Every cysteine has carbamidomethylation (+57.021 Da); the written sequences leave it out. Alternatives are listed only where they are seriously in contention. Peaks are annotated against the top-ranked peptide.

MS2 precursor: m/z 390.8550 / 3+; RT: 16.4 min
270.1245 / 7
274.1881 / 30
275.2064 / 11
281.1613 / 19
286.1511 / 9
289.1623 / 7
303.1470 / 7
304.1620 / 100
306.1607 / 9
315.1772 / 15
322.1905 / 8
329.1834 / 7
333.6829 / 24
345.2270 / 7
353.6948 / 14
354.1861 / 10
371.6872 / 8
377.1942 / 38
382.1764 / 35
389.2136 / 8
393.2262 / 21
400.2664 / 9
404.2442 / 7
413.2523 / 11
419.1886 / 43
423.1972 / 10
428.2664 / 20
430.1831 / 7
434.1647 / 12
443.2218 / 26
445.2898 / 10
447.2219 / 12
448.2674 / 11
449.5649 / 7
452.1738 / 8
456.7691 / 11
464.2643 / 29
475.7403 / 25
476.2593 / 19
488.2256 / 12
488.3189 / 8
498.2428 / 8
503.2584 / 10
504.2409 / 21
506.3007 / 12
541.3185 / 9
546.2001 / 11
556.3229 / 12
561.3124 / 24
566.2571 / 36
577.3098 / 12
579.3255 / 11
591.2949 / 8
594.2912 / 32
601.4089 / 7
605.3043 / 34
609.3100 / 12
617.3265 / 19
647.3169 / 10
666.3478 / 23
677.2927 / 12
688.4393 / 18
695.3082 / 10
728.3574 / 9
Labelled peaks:
* 286.15 = y2-H2O
* 304.16 = y2
* 377.19 = b3
* 419.19 = y3
* 448.27 = a4
* 475.74 = y7++
* 476.26 = b4
* 566.26 = y4
* 577.31 = a5
* 605.30 = b5
* 677.29 = y5-H2O
Shortlist:
* GYRVEFDER (99%)
Modifications: none
Molecular formula: C51H75N15O17
Error: -2.9 ppm
Intensity explained: 32%
Backbone bonds with an ion: 6 of 8
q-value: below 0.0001
Neutral mass: 1169.543 Da
Apparently also in the isolation window: RGTLQLDDVR/3 at m/z 391.55, with y2 274.19, b3 315.18, y3 389.21, y4 504.24, b5 556.32, y5 617.33

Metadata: Sample source (organism): Myxococcus xanthus DK 1622. For digestion, trypsin was used. MS instrument: Orbitrap Exploris 480 | fragmentation: HCD.